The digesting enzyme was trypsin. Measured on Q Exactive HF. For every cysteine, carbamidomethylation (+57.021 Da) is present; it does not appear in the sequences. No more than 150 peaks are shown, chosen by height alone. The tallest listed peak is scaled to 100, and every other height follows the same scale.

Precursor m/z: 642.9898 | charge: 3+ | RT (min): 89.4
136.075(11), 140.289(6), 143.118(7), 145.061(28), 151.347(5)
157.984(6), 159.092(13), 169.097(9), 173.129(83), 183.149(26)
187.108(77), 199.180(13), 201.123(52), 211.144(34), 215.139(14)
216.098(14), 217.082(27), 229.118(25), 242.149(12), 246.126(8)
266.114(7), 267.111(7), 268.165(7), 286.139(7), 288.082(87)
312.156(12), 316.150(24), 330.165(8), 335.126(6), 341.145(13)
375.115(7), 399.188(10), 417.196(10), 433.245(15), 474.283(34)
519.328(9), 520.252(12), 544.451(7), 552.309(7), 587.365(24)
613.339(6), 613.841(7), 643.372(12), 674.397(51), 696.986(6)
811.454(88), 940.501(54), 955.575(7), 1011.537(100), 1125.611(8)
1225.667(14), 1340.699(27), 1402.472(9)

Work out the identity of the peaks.
474.28: y(3)+
587.37: y(4)+
674.40: y(5)+
811.45: y(6)+
940.50: y(7)+
1011.54: y(8)+
1225.67: y(10)+
613.34: y(10)++
1340.70: y(11)+
288.08: b(3)+
145.06: a(2)+
169.10: int VS-H2O
173.13: int SL-CO
187.11: int VS
201.12: int SL
215.14: int TL
217.08: int DT
229.12: int LD
312.16: int LDT-H2O
316.15: int SLD
330.17: int LDT
417.20: int SLDT
159.09: imm W
613.84: y(10)++ isotope

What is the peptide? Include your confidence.
GDDVSLDTLAEHSIWLR - confident, 99%

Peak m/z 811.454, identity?
The annotation at m/z 811.454 is y(6)+, which stands for the last 6 residues (HSIWLR), charge 1+.

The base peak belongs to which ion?
The m/z 1011.537 peak is y(8)+, meaning the last 8 residues (AEHSIWLR), charge 1+.

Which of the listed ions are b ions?
b3.

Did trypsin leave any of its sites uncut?
Zero.